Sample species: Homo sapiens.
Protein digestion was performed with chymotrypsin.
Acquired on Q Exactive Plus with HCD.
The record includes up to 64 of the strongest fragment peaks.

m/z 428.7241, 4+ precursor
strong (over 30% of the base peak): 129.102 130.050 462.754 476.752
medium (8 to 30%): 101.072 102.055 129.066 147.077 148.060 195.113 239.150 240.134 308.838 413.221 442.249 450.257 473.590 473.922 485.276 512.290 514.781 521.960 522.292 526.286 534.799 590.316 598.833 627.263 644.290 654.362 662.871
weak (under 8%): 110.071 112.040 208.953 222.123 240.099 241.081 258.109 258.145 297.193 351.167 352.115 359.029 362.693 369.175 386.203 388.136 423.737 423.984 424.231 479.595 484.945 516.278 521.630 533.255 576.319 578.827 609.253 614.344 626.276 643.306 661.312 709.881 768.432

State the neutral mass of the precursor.
Computed: 1710.867 Da. Method: (m/z − 1.00728) × 4.

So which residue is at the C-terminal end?
Glutamate, symbol E.

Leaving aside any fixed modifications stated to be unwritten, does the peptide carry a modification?
Nope.

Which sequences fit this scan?
GGARPREEVVQKEQE
Probability: 0.99

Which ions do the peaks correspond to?
148.060 y1 +E; 533.255 y4 +KEQ; 661.312 y5 +Q; 362.693 b7^2; 476.752 b9^2 +EV; 526.286 b10^2 +V; 590.316 b11^2 +Q; 654.362 b12^2 +K; 479.595 b13^3 +E; 130.050 y1-18; 258.109 y2-18; 388.136 y3-17; 643.306 y5-18; 644.290 y5-17; 709.881 b13-18^2; 386.203 internal QKE; 485.276 internal VQKE; 101.072 imm. Q; 102.055 imm. E

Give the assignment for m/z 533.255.
m/z 533.255 is labelled y4, which refers to the last 4 residues (KEQE), charge 1+.

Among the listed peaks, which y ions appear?
y1, y4 and y5.

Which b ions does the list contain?
b7, b9, b10, b11, b12 and b13.